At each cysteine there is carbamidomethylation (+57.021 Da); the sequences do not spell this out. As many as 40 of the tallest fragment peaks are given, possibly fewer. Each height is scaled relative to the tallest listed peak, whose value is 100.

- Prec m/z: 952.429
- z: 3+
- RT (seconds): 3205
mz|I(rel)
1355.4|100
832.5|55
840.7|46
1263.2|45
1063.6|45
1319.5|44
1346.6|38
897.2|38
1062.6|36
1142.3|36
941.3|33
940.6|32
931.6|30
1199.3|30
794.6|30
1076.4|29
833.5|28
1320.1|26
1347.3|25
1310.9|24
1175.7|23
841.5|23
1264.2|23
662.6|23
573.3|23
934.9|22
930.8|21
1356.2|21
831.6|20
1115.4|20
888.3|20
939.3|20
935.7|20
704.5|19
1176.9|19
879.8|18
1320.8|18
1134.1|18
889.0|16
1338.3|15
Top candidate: CRN(deam)DEPYTTDAINEITEQMNQLAK, probability 40%; alternatively CRNDEPYTTDAIN(deam)EITEQMNQLAK, probability 25%; alternatively CR(cit)NDEPYTTDAINEITEQMNQLAK, probability 10%
The site of the modification is ambiguous.
Measured neutral mass: 2854.265 Da
What each peak is, assuming the first: 573.3 y5, 704.5 y6, 832.5 y7, 833.5 y7 13C, 840.7 b14(2+), 897.2 b15(2+), 939.3 b16-H2O(2+), 1062.6 y9, 1076.4 b18(2+), 1142.3 b19(2+), 1175.7 y10, 1176.9 y10 13C, 1199.3 b20(2+), 1263.2 b21(2+), 1319.5 b22(2+), 1355.4 b23(2+)

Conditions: Sample from Bacillus subtilis subsp. subtilis str. 168. Cleavage enzyme: trypsin. Method used for fragmentation: CID. MS2 resolution: low (0.5 m/z tolerance).